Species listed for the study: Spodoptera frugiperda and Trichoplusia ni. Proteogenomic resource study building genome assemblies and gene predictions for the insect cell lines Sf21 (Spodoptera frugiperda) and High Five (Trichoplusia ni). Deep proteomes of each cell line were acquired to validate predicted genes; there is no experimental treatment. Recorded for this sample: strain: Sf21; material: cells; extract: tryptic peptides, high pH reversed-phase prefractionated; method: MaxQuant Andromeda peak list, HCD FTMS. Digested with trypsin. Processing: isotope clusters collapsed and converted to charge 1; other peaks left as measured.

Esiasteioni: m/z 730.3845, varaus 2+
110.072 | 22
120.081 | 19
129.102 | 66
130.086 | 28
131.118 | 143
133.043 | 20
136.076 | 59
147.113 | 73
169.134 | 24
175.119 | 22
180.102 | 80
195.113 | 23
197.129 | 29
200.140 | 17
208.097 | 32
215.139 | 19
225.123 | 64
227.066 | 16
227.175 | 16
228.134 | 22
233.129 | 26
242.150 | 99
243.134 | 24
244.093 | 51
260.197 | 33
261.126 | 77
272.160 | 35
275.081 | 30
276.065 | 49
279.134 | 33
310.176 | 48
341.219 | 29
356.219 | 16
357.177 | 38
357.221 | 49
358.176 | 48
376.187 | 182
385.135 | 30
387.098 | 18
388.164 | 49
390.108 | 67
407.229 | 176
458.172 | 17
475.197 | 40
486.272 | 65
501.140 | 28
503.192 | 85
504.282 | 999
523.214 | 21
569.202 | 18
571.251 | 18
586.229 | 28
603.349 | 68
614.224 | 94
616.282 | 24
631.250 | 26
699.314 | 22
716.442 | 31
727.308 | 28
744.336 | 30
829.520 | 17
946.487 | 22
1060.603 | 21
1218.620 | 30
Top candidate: IQDC[+57.0215]NIIVPPYK
Confidence in the match: confident
Formula: C66H106N16O19S
Monoisotopic mass: 1458.7541 Da
Precursor mass error: +0.2 ppm
Residues whose order the peaks leave open: I1-Q2, C4-N5
Peak identities: 504.282: y4, 407.229: y3, 242.150: b2, 614.224: b5-NH3, 503.192: internal DC[+57.0215]NI, 261.126: internal PY, 147.113: y1, 603.349: y5, 390.108: internal DC[+57.0215]N, 129.102: y1-H2O, 486.272: y4-H2O, 225.123: b2-NH3, 136.076: Y immonium, 244.093: internal QD, 388.164: internal C[+57.0215]NI, 276.065: internal DC[+57.0215], 358.176: internal PPY, 310.176: y2, 357.177: b3, 716.442: y6, 275.081: internal C[+57.0215]N, 744.336: b6, 1218.620: y10, 197.129: internal VP, 341.219: internal NII, 130.086: y1-NH3, 727.308: b6-NH3, 233.129: internal PY-CO, 631.250: b5, 169.134: internal VP-CO, 195.113: internal PP, 228.134: internal NI, 133.043: C(cam) immonium, 200.140: internal NI-CO, 829.520: y7, 227.175: internal II